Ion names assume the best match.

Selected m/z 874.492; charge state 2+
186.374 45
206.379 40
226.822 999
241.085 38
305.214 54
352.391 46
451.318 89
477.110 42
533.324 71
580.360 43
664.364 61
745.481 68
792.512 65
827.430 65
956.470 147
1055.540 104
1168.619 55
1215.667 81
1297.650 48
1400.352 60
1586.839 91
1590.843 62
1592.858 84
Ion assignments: 451.32 [y1 +K(+304.21)], 580.36 [y2 +E], 792.51 [y4 +VI], 1215.67 [y7 +MYE], 533.32 [b2 +(+304.21)-LD], 664.36 [b3 +M], 827.43 [b4 +Y], 956.47 [b5 +E], 1055.54 [b6 +V], 1168.62 [b7 +I], 1297.65 [b8 +E], 305.21 [whole tag]
First choice: (+304.21)-LDMYEVIEK(+304.21) (very strong)
Modified residues: a TMTpro tag on the N-terminus and a TMTpro tag on K9
Elemental formula: C67[13C]14H132N12[15N]4O23S
Explained intensity: 36%
Protein: DUF2796 domain-containing protein (Bd1110, Q6MNX0)
Residues: 95-103
Observed mass: 1746.969 Da

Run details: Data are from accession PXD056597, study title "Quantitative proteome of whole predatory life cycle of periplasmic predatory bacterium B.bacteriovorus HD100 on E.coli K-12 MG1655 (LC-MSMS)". The sample analysed here came from Bdellovibrio bacteriovorus HD100. Recorded for this sample: strain: HD100 and K-12 MG1655; material: cell pellet; genotype: wild type; medium: Ca/HEPES buffer. Proteolysis was carried out with trypsin. Recorded on Orbitrap Fusion Lumos.